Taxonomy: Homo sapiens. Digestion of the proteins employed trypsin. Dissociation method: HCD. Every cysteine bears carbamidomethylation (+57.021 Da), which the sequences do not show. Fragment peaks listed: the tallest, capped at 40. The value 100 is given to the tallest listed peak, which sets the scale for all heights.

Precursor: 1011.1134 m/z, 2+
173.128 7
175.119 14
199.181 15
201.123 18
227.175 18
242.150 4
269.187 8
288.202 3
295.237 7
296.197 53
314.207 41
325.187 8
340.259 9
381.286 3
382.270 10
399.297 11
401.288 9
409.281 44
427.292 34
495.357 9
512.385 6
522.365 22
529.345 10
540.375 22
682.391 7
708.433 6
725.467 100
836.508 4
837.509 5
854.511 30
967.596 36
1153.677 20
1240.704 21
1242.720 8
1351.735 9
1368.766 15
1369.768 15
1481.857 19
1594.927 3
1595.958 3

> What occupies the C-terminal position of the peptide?
That is arginine (R).

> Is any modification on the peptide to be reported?
The answer is no.

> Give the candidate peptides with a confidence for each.
ISLLLIQSWLEPVQLLR [0.99]

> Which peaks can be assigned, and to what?
173.128 → a2+
175.119 → y1+
199.181 → internal LL-CO
201.123 → b2+
227.175 → internal LL
242.150 → internal IQ
288.202 → y2+
296.197 → b3-H2O+
314.207 → b3+
325.187 → internal PVQ
340.259 → internal LLL
399.297 → a4+
401.288 → y3+
409.281 → b4-H2O+
427.292 → b4+
522.365 → b5-H2O+
529.345 → y4+
540.375 → b5+
708.433 → y6-NH3+
725.467 → y6+
836.508 → y7-H2O+
854.511 → y7+
967.596 → y8+
1153.677 → y9+
1240.704 → y10+
1351.735 → y11-NH3+
1368.766 → y11+
1369.768 → y11+ isotope
1481.857 → y12+
1594.927 → y13+